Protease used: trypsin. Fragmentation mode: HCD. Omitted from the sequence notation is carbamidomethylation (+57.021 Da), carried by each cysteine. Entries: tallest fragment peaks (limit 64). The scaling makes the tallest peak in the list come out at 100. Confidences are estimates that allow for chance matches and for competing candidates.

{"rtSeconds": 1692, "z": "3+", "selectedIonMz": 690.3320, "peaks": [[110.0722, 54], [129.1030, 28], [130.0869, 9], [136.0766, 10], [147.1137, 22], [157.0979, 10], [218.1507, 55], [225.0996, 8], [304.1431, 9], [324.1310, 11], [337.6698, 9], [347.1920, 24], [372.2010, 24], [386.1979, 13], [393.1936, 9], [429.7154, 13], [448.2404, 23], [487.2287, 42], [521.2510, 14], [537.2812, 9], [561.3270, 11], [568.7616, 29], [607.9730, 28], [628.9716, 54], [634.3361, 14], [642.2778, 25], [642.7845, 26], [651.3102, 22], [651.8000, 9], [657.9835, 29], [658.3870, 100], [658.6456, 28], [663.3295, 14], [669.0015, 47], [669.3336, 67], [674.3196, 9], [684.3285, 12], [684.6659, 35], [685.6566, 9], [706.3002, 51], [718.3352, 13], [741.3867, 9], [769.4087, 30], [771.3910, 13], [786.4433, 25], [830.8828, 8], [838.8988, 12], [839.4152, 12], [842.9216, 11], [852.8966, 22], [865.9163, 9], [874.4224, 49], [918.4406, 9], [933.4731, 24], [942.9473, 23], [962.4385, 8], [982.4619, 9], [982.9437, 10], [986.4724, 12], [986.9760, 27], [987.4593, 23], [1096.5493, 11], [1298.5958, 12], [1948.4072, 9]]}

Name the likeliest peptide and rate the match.
PSHAQLHSDYM(ox)QPLTEAK
Match confidence: 99%

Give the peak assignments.
110.0722 → imm(H)
129.1030 → y1-H2O
130.0869 → y1-NH3
136.0766 → imm(Y)
147.1137 → y1
157.0979 → a2
218.1507 → y2
225.0996 → internal SH
304.1431 → b3-H2O
347.1920 → y3
386.1979 → b7^2+
393.1936 → b4
429.7154 → b8^2+
448.2404 → y4
487.2287 → b9^2+
521.2510 → b5
561.3270 → y5
568.7616 → b10^2+
628.9716 → y16^3+
634.3361 → b6
642.2778 → b11^2+
642.7845 → b11^2+ M+1
657.9835 → y17^3+
658.3870 → y6
669.0015 → parent-CH4SO^3+
669.3336 → parent-CH4SO^3+ M+1
684.3285 → parent-H2O^3+
684.6659 → parent-NH3^3+
706.3002 → b12^2+
718.3352 → y12^2+
769.4087 → y7-NH3
771.3910 → b7
786.4433 → y7
838.8988 → y14^2+
852.8966 → b15-H2O^2+
865.9163 → y15-NH3^2+
874.4224 → y15^2+
933.4731 → y8
942.9473 → y16^2+
986.4724 → y17^2+
986.9760 → y17^2+ M+1
1096.5493 → y9
1298.5958 → y11